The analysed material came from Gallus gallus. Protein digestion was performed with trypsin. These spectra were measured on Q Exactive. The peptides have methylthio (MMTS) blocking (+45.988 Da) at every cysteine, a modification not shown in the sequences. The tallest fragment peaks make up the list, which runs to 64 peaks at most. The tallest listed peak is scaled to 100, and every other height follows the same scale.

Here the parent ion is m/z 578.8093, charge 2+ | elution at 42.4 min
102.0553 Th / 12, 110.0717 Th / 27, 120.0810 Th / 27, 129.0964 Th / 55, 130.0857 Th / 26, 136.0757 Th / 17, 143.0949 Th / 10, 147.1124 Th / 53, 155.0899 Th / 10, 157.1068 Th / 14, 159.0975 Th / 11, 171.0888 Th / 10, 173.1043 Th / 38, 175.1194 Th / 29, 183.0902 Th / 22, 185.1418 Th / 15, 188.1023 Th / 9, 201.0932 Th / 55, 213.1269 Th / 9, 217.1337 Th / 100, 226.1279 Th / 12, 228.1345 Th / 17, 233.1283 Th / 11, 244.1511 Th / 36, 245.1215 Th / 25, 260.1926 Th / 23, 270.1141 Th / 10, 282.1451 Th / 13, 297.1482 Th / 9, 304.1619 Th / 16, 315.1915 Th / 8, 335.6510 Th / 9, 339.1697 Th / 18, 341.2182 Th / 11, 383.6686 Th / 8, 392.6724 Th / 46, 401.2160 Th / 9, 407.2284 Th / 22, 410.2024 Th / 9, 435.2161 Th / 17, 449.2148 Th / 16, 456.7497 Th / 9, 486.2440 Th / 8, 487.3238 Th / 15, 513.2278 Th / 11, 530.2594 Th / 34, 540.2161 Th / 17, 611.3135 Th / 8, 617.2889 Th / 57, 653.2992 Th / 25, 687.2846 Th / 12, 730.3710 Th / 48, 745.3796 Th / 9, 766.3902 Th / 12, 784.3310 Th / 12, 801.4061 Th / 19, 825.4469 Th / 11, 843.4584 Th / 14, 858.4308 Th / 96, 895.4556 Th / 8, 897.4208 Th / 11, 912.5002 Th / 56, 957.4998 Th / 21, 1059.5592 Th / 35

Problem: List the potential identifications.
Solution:
1. PFSNSHNLLK (confident, 99%)

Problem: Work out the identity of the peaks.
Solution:
217.1337	a2
912.5002	y8
147.1124	y1
392.6724	b7(2+)
1059.5592	y9
110.0717	imm(H)
120.0810	imm(F)
130.0857	y1-17
304.1619	a3
449.2148	b8(2+)
487.3238	y4
784.3310	b7
897.4208	b8
341.2182	internal-NLL
335.6510	b6(2+)
456.7497	y8(2+)
383.6686	b7-18(2+)
895.4556	y8-17

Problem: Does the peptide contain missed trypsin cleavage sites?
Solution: No, none.

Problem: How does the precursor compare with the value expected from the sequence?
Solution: Expected m/z 578.8091; deviation +0.3 ppm.